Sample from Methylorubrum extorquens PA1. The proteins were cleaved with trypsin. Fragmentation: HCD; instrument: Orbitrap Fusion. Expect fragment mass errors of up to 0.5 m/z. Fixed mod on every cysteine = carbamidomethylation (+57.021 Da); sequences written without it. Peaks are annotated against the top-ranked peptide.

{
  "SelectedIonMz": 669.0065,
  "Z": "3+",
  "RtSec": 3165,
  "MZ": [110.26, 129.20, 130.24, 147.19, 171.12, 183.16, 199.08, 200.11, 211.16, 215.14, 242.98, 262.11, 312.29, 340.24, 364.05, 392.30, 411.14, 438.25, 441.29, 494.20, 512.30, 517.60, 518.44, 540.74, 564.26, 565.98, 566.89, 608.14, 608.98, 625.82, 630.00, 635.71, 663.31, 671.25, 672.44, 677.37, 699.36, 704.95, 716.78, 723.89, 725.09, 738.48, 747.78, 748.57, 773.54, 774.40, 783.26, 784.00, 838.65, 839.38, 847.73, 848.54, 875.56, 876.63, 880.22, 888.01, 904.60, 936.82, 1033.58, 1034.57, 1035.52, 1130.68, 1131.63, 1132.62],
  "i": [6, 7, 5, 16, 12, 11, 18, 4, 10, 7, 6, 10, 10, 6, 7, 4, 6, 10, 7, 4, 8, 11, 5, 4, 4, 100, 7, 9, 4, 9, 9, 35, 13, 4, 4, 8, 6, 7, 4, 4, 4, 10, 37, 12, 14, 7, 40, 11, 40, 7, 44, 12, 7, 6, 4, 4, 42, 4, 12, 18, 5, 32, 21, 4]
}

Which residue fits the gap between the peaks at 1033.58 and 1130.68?
Difference 97.10, in line with proline (P) (residue mass 97.05).

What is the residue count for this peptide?
The peptide has 19 residues.

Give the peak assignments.
ion	m/z
y1	147.19
y2	262.11
y10	1033.58
y10++	517.60
y11	1130.68
y11++	565.98
y14++	747.78
y15++	783.26
y16++	847.73
y18+++	635.71
b2	199.08
b3	312.29
b4	441.29
b5	512.30
b7	738.48
b8	875.56
b8++	438.25
b15++	773.54
y1-H2O	129.20
y16-H2O++	838.65
a2	171.12
parent-H2O+++	663.31
imm(H)	110.26
y11 isotope	1131.63

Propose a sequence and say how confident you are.
1. TPIEAPEHPPGSFANVVDK, secure, 99%

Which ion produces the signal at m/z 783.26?
The m/z 783.26 peak is y15++, meaning the last 15 residues (APEHPPGSFANVVDK), charge 2+.

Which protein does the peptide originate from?
Probable periplasmic serine endoprotease DegP-like (degP, A0A1P8QMN7), residues 43 to 61; number of other genes with the same peptide: 1.